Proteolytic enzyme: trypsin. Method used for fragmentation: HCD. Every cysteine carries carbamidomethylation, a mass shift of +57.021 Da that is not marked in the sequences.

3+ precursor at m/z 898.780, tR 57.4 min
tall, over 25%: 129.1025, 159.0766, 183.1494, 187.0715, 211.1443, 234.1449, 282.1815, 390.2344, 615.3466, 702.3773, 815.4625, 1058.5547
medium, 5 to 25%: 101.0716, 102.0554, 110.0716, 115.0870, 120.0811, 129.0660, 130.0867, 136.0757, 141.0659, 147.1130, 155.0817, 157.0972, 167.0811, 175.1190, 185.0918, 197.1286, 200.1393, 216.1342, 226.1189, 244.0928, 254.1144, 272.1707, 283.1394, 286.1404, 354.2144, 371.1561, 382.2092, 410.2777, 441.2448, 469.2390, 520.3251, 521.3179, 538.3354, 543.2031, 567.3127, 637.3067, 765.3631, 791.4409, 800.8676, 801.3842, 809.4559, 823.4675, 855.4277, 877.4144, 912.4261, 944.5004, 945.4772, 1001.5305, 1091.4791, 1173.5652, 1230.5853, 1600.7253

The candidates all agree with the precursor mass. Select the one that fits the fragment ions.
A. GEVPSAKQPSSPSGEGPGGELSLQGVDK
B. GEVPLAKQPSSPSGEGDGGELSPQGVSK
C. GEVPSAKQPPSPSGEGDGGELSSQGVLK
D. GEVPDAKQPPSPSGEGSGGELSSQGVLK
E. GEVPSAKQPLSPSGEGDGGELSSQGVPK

B, GEVPLAKQPSSPSGEGDGGELSPQGVSK.

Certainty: 0.99
Ions assigned: 101.0716: immonium Q, 102.0554: immonium E, 129.1025: y(1)-H2O, 130.0867: y(1)-NH3, 147.1130: y(1), 157.0972: int. GV, 159.0766: a(2), 167.0811: int. PS-H2O, 183.1494: int. PL-CO, 185.0918: int. PS, 187.0715: b(2), 197.1286: int. VP, 200.1393: int. AK, 211.1443: int. PL, 216.1342: y(2)-H2O, 226.1189: int. QP, 234.1449: y(2), 244.0928: int. GEG, 282.1815: int. PLA, 283.1394: int. PQG, 286.1404: b(3), 354.2144: int. KQP, 371.1561: int. PSGE, 382.2092: int. PQGV, 390.2344: y(4), 410.2777: int. PLAK, 441.2448: int. KQPS, 469.2390: int. PQGVS, 538.3354: int. PLAKQ, 543.2031: int. PSGEGD, 567.3127: b(6), 615.3466: y(6), 702.3773: y(7), 800.8676: y(17)++, 815.4625: y(8), 823.4675: b(8), 944.5004: y(9), 1001.5305: y(10), 1058.5547: y(11), 1173.5652: y(12), 1230.5853: y(13), 1600.7253: y(17)